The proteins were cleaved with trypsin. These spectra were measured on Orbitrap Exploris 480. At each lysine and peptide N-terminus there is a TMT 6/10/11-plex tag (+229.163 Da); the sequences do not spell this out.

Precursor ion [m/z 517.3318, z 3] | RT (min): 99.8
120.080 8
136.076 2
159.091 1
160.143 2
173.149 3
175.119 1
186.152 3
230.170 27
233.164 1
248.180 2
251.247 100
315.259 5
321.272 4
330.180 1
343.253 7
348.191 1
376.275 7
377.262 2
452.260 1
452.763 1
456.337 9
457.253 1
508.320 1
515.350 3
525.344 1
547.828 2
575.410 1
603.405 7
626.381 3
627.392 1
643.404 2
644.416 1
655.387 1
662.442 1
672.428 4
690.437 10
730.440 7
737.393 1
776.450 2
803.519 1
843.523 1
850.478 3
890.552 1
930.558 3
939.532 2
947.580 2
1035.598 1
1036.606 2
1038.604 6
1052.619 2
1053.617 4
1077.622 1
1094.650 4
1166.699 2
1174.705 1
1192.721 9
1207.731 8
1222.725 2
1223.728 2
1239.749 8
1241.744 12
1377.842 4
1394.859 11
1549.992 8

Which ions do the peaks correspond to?
376.275 y1, 947.580 y6, 1094.650 y7, 547.828 y7^2+, 1207.731 y8, 343.253 b1, 456.337 b2, 603.405 b3, 690.437 b4, 803.519 b5, 890.552 b6, 1174.705 b8, 515.350 y2-NH3, 643.404 y3-NH3, 730.440 y4-NH3, 843.523 y5-NH3, 930.558 y6-NH3, 1077.622 y7-NH3, 672.428 b4-H2O, 315.259 a1, 575.410 a3, 662.442 a4, 330.180 internal-LFS-H2O, 348.191 internal-LFS, 120.080 immonium F, 230.170 tag ion

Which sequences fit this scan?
{"ILFSLSQRK": 0.99}

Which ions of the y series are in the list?
y1, y6, y7 and y8.